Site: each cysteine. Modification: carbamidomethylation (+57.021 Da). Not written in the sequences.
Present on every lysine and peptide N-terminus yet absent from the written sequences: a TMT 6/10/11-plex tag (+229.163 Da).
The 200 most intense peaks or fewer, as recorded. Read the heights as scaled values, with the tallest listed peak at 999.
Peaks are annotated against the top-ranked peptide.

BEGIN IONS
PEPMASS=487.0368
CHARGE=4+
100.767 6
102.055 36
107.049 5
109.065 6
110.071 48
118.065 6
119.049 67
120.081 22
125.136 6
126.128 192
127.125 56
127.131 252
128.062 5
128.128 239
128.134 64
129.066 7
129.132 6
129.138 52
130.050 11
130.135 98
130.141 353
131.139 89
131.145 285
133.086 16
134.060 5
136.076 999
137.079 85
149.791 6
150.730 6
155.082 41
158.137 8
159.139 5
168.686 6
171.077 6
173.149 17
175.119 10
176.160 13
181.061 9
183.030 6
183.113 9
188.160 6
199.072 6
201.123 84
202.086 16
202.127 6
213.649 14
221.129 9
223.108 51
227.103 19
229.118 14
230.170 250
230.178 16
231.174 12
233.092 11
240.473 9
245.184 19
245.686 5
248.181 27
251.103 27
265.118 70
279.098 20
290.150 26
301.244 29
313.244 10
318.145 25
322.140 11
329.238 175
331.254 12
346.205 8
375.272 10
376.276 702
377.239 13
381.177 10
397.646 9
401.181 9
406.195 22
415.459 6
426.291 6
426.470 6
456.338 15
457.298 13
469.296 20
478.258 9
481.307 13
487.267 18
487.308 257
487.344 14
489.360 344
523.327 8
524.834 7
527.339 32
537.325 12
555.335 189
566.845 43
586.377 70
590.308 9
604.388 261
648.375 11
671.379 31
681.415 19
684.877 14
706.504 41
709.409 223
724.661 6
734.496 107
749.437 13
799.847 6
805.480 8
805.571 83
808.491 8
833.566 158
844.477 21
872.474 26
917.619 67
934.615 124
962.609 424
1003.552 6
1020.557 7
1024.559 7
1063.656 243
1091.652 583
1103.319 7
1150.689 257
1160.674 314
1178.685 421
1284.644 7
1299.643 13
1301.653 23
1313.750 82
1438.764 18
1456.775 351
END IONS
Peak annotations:
376.276	y1
489.360	y2
245.184	y2^2
604.388	y3
377.239	b1
734.496	b2
833.566	b3
962.609	b4
1091.652	b5
1178.685	b6
671.379	b7^2
1456.775	b8
586.377	y3-18
749.437	y4-18
537.325	b5-18^2
1160.674	b6-18
1438.764	b8-18
706.504	a2
805.571	a3
934.615	a4
1063.656	a5
1150.689	a6
201.123	internal VE-28
223.108	internal SY-28
229.118	internal VE
233.092	internal SY-18
251.103	internal SY
279.098	internal YD
102.055	immonium E
120.081	immonium F
136.076	immonium Y
230.170	tag ion
126.128	tag reporter
127.125	tag reporter
127.131	tag reporter
128.128	tag reporter
128.134	tag reporter
129.132	tag reporter
129.138	tag reporter
130.135	tag reporter
130.141	tag reporter
131.139	tag reporter
131.145	tag reporter
137.079	immonium Y isotope
202.127	internal VE-28 isotope
231.174	tag ion isotope
245.686	y2^2 isotope
Best candidate: FKVEESYDLK (near certain)
Modified residues: only the fixed ones; Calculated mass: 1944.1177 Da; Bonds covered: 9 of 9; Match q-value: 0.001; Protein's organism: Homo sapiens; Precursor neutral mass: 1944.118 Da; Residues the ladder does not order: none

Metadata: Organism(s): Homo sapiens. Conditions of this sample: material: esophageal biopsy; multiplexed: Barrett's esophagus, paired adjacent normal and non-Barrett's control biopsies. Proteins were subjected to digestion with trypsin. The peptides were measured on Q Exactive HF-X. Fragment m/z values are singly charged equivalents where a charge could be assigned, and as recorded otherwise.